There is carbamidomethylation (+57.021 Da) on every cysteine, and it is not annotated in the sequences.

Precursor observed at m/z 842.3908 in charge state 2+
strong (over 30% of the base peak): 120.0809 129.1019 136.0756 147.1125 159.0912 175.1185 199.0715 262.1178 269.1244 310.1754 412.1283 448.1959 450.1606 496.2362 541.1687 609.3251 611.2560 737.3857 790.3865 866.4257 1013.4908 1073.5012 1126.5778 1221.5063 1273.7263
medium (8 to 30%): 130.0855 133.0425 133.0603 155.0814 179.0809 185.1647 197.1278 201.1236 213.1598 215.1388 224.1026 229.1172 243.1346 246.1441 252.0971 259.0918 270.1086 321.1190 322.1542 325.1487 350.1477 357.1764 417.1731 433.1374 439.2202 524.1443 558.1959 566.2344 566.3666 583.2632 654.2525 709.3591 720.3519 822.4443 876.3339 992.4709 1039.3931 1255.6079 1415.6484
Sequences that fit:
#1 (+26)-QNCELFEQLGEYK: uncertain, 60%
#2 anything else: uncertain, 40%
Peak annotations:
- 120.0809: imm F
- 129.1019: y1-H2O
- 130.0855: y1-NH3
- 133.0425: imm C(cam)
- 136.0756: imm Y
- 147.1125: y1
- 155.0814: b1
- 215.1388: internal-EL-CO
- 243.1346: internal-EL
- 252.0971: b2-NH3
- 269.1244: b2
- 310.1754: y2
- 412.1283: b3-NH3
- 439.2202: y3
- 496.2362: y4
- 541.1687: b4-NH3
- 558.1959: b4
- 609.3251: y5
- 654.2525: b5-NH3
- 720.3519: y6-NH3
- 737.3857: y6
- 866.4257: y7
- 1013.4908: y8
- 1126.5778: y9
- 1255.6079: y10
- 1415.6484: y11

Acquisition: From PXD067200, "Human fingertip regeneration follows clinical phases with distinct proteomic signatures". Species sampled: Homo sapiens. Experimental condition: material: wound fluid; clinical group: fingertip amputation wound; treatment: silicone finger cap. Digestion was done with trypsin. Instrument: Q Exactive HF.